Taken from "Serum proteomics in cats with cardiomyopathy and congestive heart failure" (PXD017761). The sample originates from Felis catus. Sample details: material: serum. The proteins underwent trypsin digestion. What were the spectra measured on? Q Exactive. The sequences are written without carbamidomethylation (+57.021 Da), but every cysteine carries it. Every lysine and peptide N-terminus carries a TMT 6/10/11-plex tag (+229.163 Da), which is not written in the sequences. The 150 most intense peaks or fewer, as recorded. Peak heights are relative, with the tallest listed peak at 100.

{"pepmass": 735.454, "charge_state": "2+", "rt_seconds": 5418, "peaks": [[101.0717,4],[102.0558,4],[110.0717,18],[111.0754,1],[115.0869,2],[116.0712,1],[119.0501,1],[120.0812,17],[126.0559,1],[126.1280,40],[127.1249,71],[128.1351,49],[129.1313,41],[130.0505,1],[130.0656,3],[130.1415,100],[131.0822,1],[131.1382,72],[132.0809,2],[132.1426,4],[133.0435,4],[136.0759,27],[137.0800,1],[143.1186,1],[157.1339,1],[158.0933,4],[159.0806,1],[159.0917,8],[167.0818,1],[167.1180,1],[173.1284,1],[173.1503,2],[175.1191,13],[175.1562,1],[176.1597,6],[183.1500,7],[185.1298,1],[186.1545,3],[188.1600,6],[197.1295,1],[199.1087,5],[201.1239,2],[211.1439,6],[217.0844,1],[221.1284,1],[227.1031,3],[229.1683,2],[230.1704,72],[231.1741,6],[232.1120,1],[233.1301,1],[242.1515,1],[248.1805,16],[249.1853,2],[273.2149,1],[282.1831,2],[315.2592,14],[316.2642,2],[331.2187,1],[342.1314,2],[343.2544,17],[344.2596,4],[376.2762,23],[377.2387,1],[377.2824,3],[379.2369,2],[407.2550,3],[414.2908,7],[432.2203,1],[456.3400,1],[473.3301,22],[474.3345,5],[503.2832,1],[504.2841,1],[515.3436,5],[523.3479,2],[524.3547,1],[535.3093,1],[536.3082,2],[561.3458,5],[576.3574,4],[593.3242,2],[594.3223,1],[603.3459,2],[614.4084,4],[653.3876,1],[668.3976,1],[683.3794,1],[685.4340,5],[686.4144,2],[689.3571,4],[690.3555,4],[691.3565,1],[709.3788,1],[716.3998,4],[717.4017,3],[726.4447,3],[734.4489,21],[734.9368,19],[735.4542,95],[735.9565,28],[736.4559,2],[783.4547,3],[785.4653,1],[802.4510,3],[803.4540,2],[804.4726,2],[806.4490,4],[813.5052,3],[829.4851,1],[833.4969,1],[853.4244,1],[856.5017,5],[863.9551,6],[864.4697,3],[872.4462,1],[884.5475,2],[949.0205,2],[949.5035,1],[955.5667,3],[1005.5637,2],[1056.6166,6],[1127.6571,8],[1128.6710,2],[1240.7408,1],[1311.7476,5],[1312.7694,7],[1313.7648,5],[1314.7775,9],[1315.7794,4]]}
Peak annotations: y(1) (175.1191); y(8) (785.4653); y(9) (856.5017); y(10) (955.5667); y(11) (1056.6166); y(12) (1127.6571); b(1) (343.2544); b(2) (414.2908); b(3) (515.3436); b(4) (614.4084); b(7) (813.5052); b(8) (884.5475); y(1)-NH3 (158.0933); a(1) (315.2592); prec-H2O++ (726.4447); prec++ (735.4542); internal VAA (242.1515); imm Q (101.0717); cleaved tag (230.1704); reporter ion (126.1280); reporter ion (127.1249); reporter ion (128.1351); reporter ion (129.1313); reporter ion (130.1415); reporter ion (131.1382); reporter ion isotope (132.1426); cleaved tag isotope (231.1741); a(1) isotope (316.2642); b(1) isotope (344.2596); prec++ isotope (735.9565); prec++ 2nd isotope (736.4559)
Candidate sequences:
1. LATVAAGALQGLR - 99%
Formula: C62[13C]4H117N18[15N]O18 | Calculated monoisotopic mass: 1468.8929 Da | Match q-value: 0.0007 | Protein match: LRRCT domain-containing protein (LRG1, A0ABI8ARC5) | Residues: 322-334 | Protein's organism: Felis catus | Observed mass: 1468.893 Da